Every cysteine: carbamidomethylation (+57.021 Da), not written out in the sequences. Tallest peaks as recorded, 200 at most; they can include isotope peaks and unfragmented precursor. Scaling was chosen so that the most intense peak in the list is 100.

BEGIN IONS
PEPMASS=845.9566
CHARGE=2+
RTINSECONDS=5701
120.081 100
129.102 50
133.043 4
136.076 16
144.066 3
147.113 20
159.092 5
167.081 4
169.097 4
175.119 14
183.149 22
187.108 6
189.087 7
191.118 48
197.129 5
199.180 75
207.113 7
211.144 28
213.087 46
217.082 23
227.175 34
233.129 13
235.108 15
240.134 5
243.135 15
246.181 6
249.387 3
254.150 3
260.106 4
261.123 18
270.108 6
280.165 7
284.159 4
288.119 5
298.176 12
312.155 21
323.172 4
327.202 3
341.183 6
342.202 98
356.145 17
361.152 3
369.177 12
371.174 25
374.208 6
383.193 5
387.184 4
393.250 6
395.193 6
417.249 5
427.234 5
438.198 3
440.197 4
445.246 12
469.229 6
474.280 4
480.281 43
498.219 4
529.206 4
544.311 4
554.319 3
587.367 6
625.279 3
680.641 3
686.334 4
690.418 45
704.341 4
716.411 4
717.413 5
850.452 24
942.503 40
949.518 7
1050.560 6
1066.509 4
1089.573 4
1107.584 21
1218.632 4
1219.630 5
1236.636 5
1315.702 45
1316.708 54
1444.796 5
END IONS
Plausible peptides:
#1 LLDIEGTVCPISFVK (0.99)
Modified residues: only the fixed ones
Chemical formula: C77H127N17O23S
Calculated monoisotopic mass: 1689.9011 Da
Bonds covered: 12 of 14
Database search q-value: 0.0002
Protein match: Enolase-phosphatase E1 (UTR4, P32626)
Position in protein: 9-23
Species: Saccharomyces cerevisiae
Residues the ladder does not order: P10-I11
Annotation:
mz,ion
147.113,y1 +K
246.181,y2 +V
393.250,y3 +F
480.281,y4 +S
690.418,y6 +PI
850.452,y7 +C
949.518,y8 +V
1050.560,y9 +T
1107.584,y10 +G
1236.636,y11 +E
227.175,b2 +LL
342.202,b3 +D
129.102,y1-H2O
1089.573,y10-H2O
199.180,a2
270.108,int EGT-H2O
280.165,int PIS-H2O
288.119,int EGT
298.176,int PIS
361.152,int TVC
371.174,int CPI
387.184,int EGTV
445.246,int PISF
544.311,int PISFV
120.081,immonium F
133.043,immonium C(cam)

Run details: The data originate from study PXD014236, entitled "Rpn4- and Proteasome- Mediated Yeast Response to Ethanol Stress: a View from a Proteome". The sample analysed here came from Saccharomyces cerevisiae. Sample details: medium: YPD. Cleaved with trypsin. MS used: Q Exactive HF.